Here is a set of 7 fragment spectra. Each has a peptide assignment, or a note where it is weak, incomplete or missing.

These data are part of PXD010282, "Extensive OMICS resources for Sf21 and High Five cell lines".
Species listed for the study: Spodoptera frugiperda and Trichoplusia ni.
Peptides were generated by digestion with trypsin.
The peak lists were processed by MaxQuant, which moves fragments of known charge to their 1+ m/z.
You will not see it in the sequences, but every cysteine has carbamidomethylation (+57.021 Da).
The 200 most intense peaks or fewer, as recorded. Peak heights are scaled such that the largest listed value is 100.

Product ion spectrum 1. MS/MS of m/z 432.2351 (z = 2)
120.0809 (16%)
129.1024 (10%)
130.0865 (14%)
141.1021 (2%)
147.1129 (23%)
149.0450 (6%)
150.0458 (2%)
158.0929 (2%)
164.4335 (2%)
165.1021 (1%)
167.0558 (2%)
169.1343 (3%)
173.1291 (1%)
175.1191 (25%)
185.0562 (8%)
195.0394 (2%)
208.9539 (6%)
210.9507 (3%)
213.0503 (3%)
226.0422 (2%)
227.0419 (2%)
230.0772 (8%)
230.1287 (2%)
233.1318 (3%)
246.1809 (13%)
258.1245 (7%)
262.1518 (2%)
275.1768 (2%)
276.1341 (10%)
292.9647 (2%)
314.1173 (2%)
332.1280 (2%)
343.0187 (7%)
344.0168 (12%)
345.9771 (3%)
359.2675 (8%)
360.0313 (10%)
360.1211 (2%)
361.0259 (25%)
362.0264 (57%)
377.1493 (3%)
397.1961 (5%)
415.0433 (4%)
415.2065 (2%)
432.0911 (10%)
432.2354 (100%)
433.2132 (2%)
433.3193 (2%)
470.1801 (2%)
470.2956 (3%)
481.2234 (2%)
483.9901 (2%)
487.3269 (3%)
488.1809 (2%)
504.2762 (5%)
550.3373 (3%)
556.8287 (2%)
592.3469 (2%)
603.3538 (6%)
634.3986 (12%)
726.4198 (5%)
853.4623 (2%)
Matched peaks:
- 147.1129: y1
- 246.1809: y2
- 359.2675: y3
- 487.3269: y4
- 634.3986: y5
- 230.0772: b2
- 377.1493: b3
- 129.1024: y1-18
- 130.0865: y1-17
- 470.2956: y4-17
- 213.0503: b2-17
- 360.1211: b3-17
- 488.1809: b4-17
- 432.2354: precursor(2+)
- 120.0809: immonium F
Match: DNFQLVK (prob. 0.85); or none of these (prob. 0.15)
Modifications: none
Elemental formula: C39H62N10O12
Theoretical neutral mass: 862.4549 Da
Protein's organism: Trichoplusia ni
Observed mass: 862.456 Da

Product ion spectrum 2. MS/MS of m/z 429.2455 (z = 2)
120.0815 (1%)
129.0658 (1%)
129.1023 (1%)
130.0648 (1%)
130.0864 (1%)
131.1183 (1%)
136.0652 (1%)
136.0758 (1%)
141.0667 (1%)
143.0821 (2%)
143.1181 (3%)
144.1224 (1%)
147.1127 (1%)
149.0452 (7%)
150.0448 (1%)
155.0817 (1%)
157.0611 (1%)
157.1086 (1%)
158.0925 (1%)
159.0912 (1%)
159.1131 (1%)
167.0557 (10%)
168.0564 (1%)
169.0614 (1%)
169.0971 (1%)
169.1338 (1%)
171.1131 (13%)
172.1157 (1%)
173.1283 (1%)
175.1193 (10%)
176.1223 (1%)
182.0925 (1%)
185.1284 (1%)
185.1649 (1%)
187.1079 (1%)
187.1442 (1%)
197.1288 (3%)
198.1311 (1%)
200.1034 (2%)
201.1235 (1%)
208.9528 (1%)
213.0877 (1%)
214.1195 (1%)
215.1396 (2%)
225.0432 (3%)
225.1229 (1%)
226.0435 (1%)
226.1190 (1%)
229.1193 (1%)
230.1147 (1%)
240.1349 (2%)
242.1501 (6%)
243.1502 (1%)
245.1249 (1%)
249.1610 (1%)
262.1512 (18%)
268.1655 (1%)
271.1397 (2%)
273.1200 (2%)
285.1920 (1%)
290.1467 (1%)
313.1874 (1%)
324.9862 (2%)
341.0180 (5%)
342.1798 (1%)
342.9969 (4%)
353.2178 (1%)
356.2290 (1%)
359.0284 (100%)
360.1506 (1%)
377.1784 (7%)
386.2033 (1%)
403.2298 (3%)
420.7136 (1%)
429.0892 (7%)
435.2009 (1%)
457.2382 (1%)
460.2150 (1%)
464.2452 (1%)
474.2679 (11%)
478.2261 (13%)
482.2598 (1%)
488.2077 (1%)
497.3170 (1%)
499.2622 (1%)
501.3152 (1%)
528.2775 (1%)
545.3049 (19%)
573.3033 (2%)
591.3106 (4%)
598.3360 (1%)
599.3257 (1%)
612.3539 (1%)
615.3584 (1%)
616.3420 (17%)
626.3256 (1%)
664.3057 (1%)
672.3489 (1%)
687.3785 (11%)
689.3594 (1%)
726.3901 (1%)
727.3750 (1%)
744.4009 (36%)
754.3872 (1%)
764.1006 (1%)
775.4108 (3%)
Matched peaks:
- 175.1193: y1
- 290.1467: y2
- 403.2298: y3
- 474.2679: y4
- 545.3049: y5
- 616.3420: y6
- 687.3785: y7
- 744.4009: y8
- 171.1131: b2
- 242.1501: b3
- 313.1874: b4
- 157.1086: y1-18
- 158.0925: y1-17
- 273.1200: y2-17
- 386.2033: y3-17
- 457.2382: y4-17
- 528.2775: y5-17
- 598.3360: y6-18
- 726.3901: y8-18
- 727.3750: y8-17
- 143.1181: a2
- 285.1920: a4
- 200.1034: int. GAA
- 214.1195: int. AAA
- 271.1397: int. GAAA
- 144.1224: a2 13C
- 172.1157: b2 13C
- 176.1223: y1 13C
Match: LGAAAALDR (prob. 0.99)
Modifications: none
Elemental formula: C36H64N12O12
Theoretical neutral mass: 856.4767 Da
Protein's organism: Trichoplusia ni
Observed mass: 856.476 Da

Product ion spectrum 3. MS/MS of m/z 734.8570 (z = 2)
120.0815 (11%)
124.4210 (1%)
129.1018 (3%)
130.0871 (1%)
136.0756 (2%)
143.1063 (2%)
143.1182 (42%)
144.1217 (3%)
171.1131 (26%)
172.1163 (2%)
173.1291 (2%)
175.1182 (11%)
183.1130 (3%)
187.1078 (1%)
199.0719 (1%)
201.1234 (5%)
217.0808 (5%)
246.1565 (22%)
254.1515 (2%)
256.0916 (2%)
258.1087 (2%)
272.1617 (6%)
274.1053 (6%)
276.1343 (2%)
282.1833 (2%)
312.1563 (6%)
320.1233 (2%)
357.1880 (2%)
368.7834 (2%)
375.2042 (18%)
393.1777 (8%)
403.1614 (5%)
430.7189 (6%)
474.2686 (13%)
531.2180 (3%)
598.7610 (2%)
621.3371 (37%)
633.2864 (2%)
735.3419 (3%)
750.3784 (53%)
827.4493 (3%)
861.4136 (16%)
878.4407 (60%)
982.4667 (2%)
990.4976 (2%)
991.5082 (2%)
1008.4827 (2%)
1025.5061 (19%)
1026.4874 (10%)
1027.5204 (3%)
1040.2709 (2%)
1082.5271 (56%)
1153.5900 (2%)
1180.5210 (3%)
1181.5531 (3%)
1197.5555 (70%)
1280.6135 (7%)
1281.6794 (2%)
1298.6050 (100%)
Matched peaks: no assignments
Match: none found
Observed mass: 1467.699 Da

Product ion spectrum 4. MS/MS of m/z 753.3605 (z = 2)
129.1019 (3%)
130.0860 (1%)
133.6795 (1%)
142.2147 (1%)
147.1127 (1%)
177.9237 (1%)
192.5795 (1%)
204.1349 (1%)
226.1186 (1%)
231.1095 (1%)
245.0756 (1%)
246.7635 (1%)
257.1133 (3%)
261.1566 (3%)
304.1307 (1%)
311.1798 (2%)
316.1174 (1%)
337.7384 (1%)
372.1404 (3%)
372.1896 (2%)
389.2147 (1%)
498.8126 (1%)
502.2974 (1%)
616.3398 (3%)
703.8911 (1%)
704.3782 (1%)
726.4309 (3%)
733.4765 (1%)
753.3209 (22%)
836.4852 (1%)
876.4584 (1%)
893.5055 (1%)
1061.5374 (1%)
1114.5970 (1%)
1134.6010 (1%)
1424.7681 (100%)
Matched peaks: no assignments
Match: none found
Observed mass: 1504.706 Da

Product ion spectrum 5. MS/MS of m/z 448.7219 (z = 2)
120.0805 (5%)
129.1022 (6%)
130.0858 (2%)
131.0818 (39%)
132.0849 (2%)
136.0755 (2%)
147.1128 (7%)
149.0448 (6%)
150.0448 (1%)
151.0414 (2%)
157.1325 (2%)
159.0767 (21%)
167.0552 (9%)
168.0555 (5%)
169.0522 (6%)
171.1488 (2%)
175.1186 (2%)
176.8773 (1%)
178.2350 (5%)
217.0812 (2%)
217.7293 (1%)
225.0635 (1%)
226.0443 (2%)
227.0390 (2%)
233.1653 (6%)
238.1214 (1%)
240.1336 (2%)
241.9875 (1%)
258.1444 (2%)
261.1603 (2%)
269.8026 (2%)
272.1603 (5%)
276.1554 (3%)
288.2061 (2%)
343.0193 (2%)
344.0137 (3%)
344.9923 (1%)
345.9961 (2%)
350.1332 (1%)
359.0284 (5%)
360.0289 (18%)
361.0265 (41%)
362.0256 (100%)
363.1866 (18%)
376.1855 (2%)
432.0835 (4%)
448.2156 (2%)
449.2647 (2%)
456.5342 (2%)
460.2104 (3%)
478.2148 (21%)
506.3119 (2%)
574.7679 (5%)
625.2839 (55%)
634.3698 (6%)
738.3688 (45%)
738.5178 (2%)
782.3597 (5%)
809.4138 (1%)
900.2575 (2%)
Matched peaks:
- 147.1128: y1
- 276.1554: y2
- 363.1866: y3
- 478.2148: y4
- 625.2839: y5
- 738.3688: y6
- 159.0767: b2
- 272.1603: b3
- 129.1022: y1-18
- 130.0858: y1-17
- 258.1444: y2-18
- 131.0818: a2
- 217.0812: int. SE
- 233.1653: int. LF-28
- 261.1603: int. LF
- 350.1332: int. FDS
- 376.1855: int. LFD
- 120.0805: immonium F
- 132.0849: a2 13C
Match: SALFDSEK (prob. 0.99)
Modifications: none
Elemental formula: C39H61N9O15
Theoretical neutral mass: 895.4287 Da
Observed mass: 895.429 Da

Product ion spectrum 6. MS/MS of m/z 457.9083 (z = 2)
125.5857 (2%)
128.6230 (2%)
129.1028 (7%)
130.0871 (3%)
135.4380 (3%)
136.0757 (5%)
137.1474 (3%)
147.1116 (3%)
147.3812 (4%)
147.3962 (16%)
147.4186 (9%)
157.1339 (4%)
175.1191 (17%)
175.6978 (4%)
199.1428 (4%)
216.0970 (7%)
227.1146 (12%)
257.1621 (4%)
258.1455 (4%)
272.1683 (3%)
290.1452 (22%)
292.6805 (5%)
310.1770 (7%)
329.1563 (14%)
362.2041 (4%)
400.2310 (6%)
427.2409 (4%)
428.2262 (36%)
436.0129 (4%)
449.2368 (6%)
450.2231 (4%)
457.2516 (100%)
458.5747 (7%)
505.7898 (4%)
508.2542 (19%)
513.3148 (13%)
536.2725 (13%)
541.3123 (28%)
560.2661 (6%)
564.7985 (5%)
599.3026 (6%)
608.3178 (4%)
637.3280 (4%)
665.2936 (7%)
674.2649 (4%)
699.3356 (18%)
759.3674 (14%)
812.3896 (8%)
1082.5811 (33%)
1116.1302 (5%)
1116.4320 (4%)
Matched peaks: no assignments
Match: none found
Observed mass: 913.802 Da

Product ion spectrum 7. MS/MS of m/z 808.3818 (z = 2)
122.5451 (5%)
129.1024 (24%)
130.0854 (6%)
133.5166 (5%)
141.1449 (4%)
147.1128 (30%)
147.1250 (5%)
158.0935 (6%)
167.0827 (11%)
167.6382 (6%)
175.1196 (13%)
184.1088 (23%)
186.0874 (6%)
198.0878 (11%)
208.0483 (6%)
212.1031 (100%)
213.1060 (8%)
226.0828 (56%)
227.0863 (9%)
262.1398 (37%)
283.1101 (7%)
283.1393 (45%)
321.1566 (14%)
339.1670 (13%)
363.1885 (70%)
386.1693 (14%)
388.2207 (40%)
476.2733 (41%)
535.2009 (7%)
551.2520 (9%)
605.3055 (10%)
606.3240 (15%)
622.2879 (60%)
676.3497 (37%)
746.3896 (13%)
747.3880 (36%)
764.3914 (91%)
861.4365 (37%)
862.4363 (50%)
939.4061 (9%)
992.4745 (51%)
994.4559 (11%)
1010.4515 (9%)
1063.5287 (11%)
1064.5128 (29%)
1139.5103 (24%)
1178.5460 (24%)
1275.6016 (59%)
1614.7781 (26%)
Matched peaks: no assignments
Match: no confident match
Observed mass: 1614.749 Da